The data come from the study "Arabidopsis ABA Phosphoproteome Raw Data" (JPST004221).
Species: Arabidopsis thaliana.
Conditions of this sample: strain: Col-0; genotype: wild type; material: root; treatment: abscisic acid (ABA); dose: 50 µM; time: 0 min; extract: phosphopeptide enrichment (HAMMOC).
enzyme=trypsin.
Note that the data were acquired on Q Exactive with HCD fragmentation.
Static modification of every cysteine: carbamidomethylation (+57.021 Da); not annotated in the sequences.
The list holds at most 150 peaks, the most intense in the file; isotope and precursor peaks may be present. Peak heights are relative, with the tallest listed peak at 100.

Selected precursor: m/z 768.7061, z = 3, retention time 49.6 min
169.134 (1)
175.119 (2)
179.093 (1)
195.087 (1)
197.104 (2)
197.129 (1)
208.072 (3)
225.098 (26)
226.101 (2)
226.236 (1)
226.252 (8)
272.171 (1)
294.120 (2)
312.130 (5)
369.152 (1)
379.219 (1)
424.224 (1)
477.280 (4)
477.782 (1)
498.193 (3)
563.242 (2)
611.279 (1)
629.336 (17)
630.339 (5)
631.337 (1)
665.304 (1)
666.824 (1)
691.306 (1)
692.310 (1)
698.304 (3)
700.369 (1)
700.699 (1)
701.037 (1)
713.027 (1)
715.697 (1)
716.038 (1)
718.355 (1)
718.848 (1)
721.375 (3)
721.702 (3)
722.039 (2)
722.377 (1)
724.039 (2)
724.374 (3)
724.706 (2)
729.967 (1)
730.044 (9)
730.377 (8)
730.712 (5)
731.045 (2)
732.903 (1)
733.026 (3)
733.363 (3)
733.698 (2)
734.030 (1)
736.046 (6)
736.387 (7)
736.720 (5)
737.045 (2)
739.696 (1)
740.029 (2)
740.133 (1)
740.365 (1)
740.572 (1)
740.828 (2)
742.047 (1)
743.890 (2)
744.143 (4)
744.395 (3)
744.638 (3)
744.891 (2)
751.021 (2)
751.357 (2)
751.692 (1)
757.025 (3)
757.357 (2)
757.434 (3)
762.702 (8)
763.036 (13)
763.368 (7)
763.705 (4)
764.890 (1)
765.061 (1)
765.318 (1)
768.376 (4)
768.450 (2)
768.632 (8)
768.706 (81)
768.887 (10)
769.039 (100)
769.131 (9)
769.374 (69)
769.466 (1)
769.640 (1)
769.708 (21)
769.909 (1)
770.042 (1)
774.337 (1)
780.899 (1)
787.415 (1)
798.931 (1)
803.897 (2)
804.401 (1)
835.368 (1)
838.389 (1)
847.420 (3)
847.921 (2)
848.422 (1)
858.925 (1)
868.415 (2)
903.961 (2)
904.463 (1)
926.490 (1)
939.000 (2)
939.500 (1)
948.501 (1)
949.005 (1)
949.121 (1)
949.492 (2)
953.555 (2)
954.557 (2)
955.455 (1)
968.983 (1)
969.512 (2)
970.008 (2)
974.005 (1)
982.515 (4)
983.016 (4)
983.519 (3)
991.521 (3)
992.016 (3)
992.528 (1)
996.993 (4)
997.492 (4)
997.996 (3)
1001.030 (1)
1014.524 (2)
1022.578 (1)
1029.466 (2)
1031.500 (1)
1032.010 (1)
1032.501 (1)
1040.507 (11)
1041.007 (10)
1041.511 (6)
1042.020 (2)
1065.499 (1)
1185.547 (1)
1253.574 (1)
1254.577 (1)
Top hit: SHSGELSGLSQTS[Phospho]PVKPGSVNR
Est. probability: 0.85
Other candidates: SHSGELSGLSQT[Phospho]SPVKPGSVNR, probability 0.10
Localization is not certain.
Explained intensity: 72%; Order not shown by the fragments: G8-L9, Q11-S13, P14-V15, P17-N21
Fragment ions, taking the likeliest candidate:
y1+: 175.119
y6+: 629.336
y7+: 757.434
y7++: 379.219
y9+: 953.555
y9++: 477.280
y13++: 718.848
y15++: 803.897
y16++: 847.420
y17++: 903.961
y19++: 996.993
y20++: 1040.507
y21+++: 739.696
b2+: 225.098
b3+: 312.130
b4+: 369.152
b5+: 498.193
b6+: 611.279
b7+: 698.304
b9+: 868.415
b10+: 955.455
b15++: 774.337
b16++: 838.389
b21++: 1065.499
y10-H3PO4+: 1022.578
y12-NH3++: 666.824
y20-H3PO4++: 991.521
y20-H2O++: 1031.500
b3-H2O+: 294.120
b13-H3PO4+: 1253.574
a2+: 197.104
precursor-H3PO4+++: 736.046
precursor-H2O+++: 762.702
precursor-NH3+++: 763.036
precursor+++: 768.706
int(PV-CO): 169.134
int(PV): 197.129
b2+ isotope: 226.101
y9++ isotope: 477.782
y6+ isotope: 630.339
y6+ 2nd isotope: 631.337
precursor-H3PO4+++ isotope: 736.387
precursor-H3PO4+++ 2nd isotope: 736.720
y21+++ isotope: 740.029
y21+++ 2nd isotope: 740.365
precursor-NH3+++ isotope: 763.368
precursor-NH3+++ 2nd isotope: 763.705
precursor+++ isotope: 769.039
precursor+++ 2nd isotope: 769.374
precursor+++ 3rd isotope: 769.708
y15++ isotope: 804.401
y16++ isotope: 847.921
y16++ 2nd isotope: 848.422
y17++ isotope: 904.463
y9+ isotope: 954.557
y20-H3PO4++ isotope: 992.016
y19++ isotope: 997.492
y19++ 2nd isotope: 997.996
y20-H2O++ isotope: 1032.010
y20++ isotope: 1041.007
y20++ 2nd isotope: 1041.511
y20++ 3rd isotope: 1042.020
b13-H3PO4+ isotope: 1254.577